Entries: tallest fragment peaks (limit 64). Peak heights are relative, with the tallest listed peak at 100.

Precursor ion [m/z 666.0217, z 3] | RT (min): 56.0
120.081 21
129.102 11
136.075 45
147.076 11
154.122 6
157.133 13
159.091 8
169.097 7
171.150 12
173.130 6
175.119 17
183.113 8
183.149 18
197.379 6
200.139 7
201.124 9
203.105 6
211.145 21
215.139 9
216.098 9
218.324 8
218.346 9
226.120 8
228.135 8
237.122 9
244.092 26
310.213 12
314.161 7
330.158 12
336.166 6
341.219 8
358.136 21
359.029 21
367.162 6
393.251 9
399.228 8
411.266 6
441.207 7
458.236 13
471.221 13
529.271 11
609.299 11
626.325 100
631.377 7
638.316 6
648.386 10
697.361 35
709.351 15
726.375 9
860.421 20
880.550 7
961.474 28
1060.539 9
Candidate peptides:
#1 NENLLAAPLVTYAPAGPER (near certain)
Theoretical neutral mass: 1995.0425 Da
Precursor mass error: +0.4 ppm
Backbone bonds with an ion: 12 of 18
Protein match: FAD-dependent oxygenase, putative (AFUA_3G00840, Q4WFW0)
Protein positions: 418-436
Measured neutral mass: 1995.043 Da
Peak identities:
136.075	imm(Y)
169.097	int. AP
175.119	y1+
183.113	int. VT-H2O
183.149	int. PL-CO
200.139	int. NL-CO
201.124	int. VT
211.145	int. PL
216.098	a2+
226.120	int. PAG
228.135	int. NL
244.092	b2+
310.213	int. PLV
341.219	int. NLL
358.136	b3+
441.207	y4-NH3+
458.236	y4+
471.221	b4+
529.271	y5+
609.299	y6-NH3+
626.325	y6+
638.316	b6-NH3+
697.361	y7+
709.351	b7-NH3+
726.375	b7+
860.421	y8+
961.474	y9+
1060.539	y10+

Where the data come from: Experimental condition: material: conidial surface peptides (trypsin shaving); medium: potato dextrose agar. The protease used was trypsin. The mass spectrometer was Q Exactive HF.